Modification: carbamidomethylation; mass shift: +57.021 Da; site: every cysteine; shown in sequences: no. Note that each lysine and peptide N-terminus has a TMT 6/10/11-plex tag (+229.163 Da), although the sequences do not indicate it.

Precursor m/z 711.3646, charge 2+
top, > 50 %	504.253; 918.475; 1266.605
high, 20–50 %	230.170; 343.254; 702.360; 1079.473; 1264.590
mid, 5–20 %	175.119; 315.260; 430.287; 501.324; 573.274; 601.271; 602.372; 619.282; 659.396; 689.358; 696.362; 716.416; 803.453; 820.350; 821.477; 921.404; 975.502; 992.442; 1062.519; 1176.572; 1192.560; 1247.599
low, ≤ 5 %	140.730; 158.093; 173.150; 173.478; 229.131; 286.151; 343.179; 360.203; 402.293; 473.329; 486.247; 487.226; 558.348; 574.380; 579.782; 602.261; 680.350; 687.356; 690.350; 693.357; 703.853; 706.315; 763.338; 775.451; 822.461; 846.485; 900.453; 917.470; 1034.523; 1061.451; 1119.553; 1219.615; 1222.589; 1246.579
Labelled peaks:
* 175.119 = y1 +R
* 360.203 = y4 +GGA
* 504.253 = y6 +GS
* 619.282 = y7 +N(deam)
* 706.315 = y8 +S
* 763.338 = y9 +G
* 820.350 = y10 +G
* 921.404 = y11 +T
* 992.442 = y12 +A
* 1079.473 = y13 +S
* 343.254 = b1 +L
* 430.287 = b2 +S
* 501.324 = b3 +A
* 602.372 = b4 +T
* 659.396 = b5 +G
* 716.416 = b6 +G
* 803.453 = b7 +S
* 918.475 = b8 +N(deam)
* 975.502 = b9 +G
* 1062.519 = b10 +S
* 1119.553 = b11 +G
* 1176.572 = b12 +G
* 1247.599 = b13 +A
* 158.093 = y1-NH3
* 229.131 = y2-NH3
* 286.151 = y3-NH3
* 343.179 = y4-NH3
* 486.247 = y6-H2O
* 487.226 = y6-NH3
* 601.271 = y7-H2O
* 602.261 = y7-NH3
* 1061.451 = y13-H2O
* 900.453 = b8-H2O
* 315.260 = a1
* 402.293 = a2
* 473.329 = a3
* 574.380 = a4
* 775.451 = a7
* 1219.615 = a13
* 702.360 = p-H2O++
* 230.170 = tag ion
Call: LSATGGSN(deam)GSGGAR (99%)
Modifications: deamidation on N8; Molecular formula: C53[13C]4H97N18[15N]O23; Monoisotopic mass: 1420.7109 Da; Error: +2.6 ppm; Bonds covered: 13 of 13; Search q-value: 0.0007; Protein: 1,3-beta-glucan synthase (CHLRE_13g574900v5, A0A2K3CZX6); Species: Chlamydomonas reinhardtii; Order taken from the database: none

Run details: Derived from Chlamydomonas reinhardtii. Enzymatic digestion was performed using trypsin. Tandem mass spectra were obtained on Orbitrap Fusion by means of HCD fragmentation.